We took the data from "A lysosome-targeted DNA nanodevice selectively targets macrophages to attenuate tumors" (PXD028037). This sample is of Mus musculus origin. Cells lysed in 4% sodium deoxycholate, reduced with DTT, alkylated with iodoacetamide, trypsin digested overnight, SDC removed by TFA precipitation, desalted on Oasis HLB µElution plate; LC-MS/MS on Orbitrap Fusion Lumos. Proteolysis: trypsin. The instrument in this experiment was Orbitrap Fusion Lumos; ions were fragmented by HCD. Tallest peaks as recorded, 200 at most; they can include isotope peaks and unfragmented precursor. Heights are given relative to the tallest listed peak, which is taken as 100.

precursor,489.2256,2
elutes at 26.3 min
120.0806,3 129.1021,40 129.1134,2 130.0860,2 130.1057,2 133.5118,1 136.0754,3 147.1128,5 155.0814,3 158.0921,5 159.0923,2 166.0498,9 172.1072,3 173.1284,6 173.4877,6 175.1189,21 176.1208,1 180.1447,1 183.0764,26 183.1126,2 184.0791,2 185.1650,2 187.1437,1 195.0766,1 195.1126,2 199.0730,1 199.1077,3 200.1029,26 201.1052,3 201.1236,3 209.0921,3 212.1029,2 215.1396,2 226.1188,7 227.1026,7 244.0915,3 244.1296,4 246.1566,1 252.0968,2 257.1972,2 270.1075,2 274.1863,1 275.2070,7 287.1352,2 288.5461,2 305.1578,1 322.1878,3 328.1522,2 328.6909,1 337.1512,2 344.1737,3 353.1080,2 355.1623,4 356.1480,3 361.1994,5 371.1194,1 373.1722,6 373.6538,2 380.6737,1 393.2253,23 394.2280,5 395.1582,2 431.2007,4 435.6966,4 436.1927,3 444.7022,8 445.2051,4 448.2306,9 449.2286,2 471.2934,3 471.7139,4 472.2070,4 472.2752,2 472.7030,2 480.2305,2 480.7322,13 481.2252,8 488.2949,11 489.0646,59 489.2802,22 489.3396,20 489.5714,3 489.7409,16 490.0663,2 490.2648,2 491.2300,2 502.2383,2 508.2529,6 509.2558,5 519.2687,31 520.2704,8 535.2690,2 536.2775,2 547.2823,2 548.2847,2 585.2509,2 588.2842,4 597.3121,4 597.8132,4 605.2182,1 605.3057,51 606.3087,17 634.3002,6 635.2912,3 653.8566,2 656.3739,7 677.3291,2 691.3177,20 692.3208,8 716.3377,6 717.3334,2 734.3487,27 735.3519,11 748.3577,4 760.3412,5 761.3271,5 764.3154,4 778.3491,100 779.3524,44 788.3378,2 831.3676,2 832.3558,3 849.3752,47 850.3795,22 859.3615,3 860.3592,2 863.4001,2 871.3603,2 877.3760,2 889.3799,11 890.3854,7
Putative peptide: AQSGDASWR
Estimated confidence: 99%
Modifications: none | Elemental formula: C40H60N14O15 | Monoisotopic mass: 976.4363 Da | Precursor error: +0.4 ppm | Matched intensity: 37% | Cleavages seen: 7 of 8 | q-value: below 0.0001
Peak annotations: 175.1189: y1, 361.1994: y2, 448.2306: y3, 519.2687: y4, 634.3002: y5, 691.3177: y6, 778.3491: y7, 200.1029: b2, 287.1352: b3, 158.0921: y1-NH3, 344.1737: y2-NH3, 431.2007: y3-NH3, 502.2383: y4-NH3, 760.3412: y7-H2O, 761.3271: y7-NH3, 380.6737: y7-H2O²⁺, 889.3799: y8-NH3, 444.7022: y8-H2O²⁺, 183.0764: b2-NH3, 270.1075: b3-NH3, 172.1072: a2, 244.0915: GDA internal, 129.1134: Imm-R, 159.0923: Imm-W, 176.1208: y1 iso1, 184.0791: b2-NH3 iso1, 201.1052: b2 iso1, 445.2051: y8-H2O²⁺ iso1, 520.2704: y4 iso1, 692.3208: y6 iso1, 779.3524: y7 iso1, 890.3854: y8-NH3 iso1
Another precursor seems to contribute: KDEPDAFR [z=2] - 244.1296: b2, 322.1878: y2, 373.1722: b3, 393.2253: y3, 508.2529: y4, 585.2509: b5, 605.3057: y5, 734.3487: y6, 849.3752: y7